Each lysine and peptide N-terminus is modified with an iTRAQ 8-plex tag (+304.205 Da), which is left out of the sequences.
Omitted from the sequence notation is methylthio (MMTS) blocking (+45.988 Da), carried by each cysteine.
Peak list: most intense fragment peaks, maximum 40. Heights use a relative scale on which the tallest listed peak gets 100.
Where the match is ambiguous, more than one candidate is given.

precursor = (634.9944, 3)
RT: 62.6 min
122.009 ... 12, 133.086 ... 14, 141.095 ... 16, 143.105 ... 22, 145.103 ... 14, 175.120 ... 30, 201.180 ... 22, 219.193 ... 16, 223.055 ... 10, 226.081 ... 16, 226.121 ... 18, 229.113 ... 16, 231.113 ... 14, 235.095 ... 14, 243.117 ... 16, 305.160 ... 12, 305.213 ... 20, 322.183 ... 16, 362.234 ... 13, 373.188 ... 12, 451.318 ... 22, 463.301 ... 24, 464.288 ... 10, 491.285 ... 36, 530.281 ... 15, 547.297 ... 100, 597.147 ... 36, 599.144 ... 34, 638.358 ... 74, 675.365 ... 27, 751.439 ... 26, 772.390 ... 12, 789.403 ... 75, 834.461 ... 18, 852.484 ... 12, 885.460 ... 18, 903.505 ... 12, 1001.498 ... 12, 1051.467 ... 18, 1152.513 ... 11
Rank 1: WFLTCINQPQFR
How sure: 0.99
Modifications: only the fixed ones
Molecular formula: C81[13C]7H131N22[15N]O20S2
Calculated monoisotopic mass: 1901.9587 Da
Error: +1.4 ppm
Matched intensity: 59%
Bond coverage: 10 of 11
Source protein: Elongation factor 1-gamma (EEF1G, P26641)
Location: 190-201
Order taken from the database: P9-Q10
Peaks accounted for:
- 175.12: y(1)+
- 322.18: y(2)+
- 547.30: y(4)+
- 675.37: y(5)+
- 789.40: y(6)+
- 1051.47: y(8)+
- 1152.51: y(9)+
- 491.29: b(1)+
- 638.36: b(2)+
- 751.44: b(3)+
- 852.48: b(4)+
- 1001.50: b(5)+
- 305.16: y(2)-NH3+
- 530.28: y(4)-NH3+
- 885.46: y(7)-NH3+
- 834.46: b(4)-H2O+
- 463.30: a(1)+
- 305.21: cleaved tag

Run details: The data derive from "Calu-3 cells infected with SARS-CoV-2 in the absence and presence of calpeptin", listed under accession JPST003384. Sample: Homo sapiens. Sample details: strain: Calu-3; material: cells. enzyme=trypsin. The instrument used was TripleTOF 5600.